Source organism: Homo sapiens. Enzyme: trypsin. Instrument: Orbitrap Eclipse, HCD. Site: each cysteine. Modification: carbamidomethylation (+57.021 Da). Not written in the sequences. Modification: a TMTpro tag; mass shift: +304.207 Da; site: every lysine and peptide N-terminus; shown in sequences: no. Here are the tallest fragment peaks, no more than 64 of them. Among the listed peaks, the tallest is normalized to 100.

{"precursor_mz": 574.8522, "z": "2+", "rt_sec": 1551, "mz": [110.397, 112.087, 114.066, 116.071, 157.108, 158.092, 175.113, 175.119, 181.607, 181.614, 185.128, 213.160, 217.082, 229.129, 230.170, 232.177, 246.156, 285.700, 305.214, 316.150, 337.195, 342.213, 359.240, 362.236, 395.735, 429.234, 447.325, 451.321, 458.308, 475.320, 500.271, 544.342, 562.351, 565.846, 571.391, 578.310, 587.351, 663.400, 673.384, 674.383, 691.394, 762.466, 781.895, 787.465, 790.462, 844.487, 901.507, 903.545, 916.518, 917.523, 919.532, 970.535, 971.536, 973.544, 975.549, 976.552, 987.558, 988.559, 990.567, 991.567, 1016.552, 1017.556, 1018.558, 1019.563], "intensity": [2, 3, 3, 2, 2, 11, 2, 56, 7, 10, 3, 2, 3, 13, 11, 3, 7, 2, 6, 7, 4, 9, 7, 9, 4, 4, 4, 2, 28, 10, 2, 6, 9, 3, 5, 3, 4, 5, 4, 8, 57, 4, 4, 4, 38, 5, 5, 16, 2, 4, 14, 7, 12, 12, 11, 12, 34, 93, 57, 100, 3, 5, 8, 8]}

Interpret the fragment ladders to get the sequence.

Given a precursor m/z of 574.8522 and a charge of 2+, the neutral mass equals 1147.690 Da.

In the y series, reading runs from the C-terminus and begins at water plus a proton (19.018):
y1 175.119: +156.101 = R
y2 246.156: +71.037 = A
y3 359.240: +113.084 = L/I
y4 458.308: +99.068 = V
y5 587.351: +129.043 = E
y6 674.383: +87.032 = S
y7 787.465: +113.082 = L/I
Intact peptide (MH+) less the final y ion: 361.23 = G with the terminal +304.21

b ladder from the N-terminus, baseline proton = 1.007:
b1 362.236: +361.229 = G with the terminal +304.21
b2 475.320: +113.084 = L/I
b3 562.351: +87.031 = S
b4 691.394: +129.043 = E
b5 790.462: +99.068 = V
b6 903.545: +113.083 = L/I
Subtracting water and the last b ion from MH+: 227.14 = perhaps A + R, or L/I + N, or Q + V (order unknown)

It matches GISEVLAR, which is 1147.689 Da by calculation. The steps do not tell L from I, so the letters chosen there are not shown by the ladders.

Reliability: 99%
Interpreted peaks: 112.087 imm(R-NH3); 157.108 y_1-H2O; 158.092 y_1-NH3; 175.119 y_1; 229.129 y_2-NH3; 246.156 y_2; 305.214 intact tag; 316.150 int SEV; 342.213 y_3-NH3; 359.240 y_3; 362.236 b_1; 429.234 int ISEV; 447.325 a_2; 458.308 y_4; 475.320 b_2; 544.342 b_3-H2O; 562.351 b_3; 565.846 precursor-H2O 2+; 587.351 y_5; 663.400 a_4; 673.384 b_4-H2O; 674.383 y_6; 691.394 b_4; 762.466 a_5; 787.465 y_7; 790.462 b_5; 903.545 b_6